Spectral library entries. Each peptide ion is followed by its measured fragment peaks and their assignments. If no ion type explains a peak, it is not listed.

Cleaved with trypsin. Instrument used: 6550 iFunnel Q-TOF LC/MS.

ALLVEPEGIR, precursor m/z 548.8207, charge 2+
70.066 12 imm(P)
72.081 53 imm(V)
73.083 6 imm(V) M+1
84.045 9 imm(E-18)
86.097 100 imm(L/I)
157.133 55 a2
175.120 16 y1
185.128 37 b2
298.213 24 b3
300.159 7 EGI internal
397.286 7 b4
554.287 6 y5-17
571.322 39 y5
682.349 6 y6-18
700.362 23 y6
799.426 22 y7
912.515 17 y8
Match confidence: very strong, 99%

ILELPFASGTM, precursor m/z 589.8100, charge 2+
60.045 7 imm(S)
74.061 42 imm(T)
86.097 88 imm(L/I)
104.054 21 imm(M)
120.081 10 imm(F)
131.081 6 AS-28 internal
150.058 80 y1
159.076 10 AS internal
199.181 100 a2
215.137 10 LE-28 internal
217.134 17 PF-28 internal
227.175 88 b2
233.092 8 y2-18
243.134 17 LE internal
245.127 15 PF internal
251.106 38 y2
290.114 8 y3-18
316.163 31 PFA internal
356.219 74 b3
377.149 12 y4-18
395.162 6 y4
403.197 20 PFAS internal
448.186 7 y5-18
466.196 13 y5
469.303 8 b4
561.265 9 PFASGT internal
613.263 5 y6
692.306 19 y7-18
710.312 12 y7
805.382 7 y8-18
Match confidence: very strong, 99%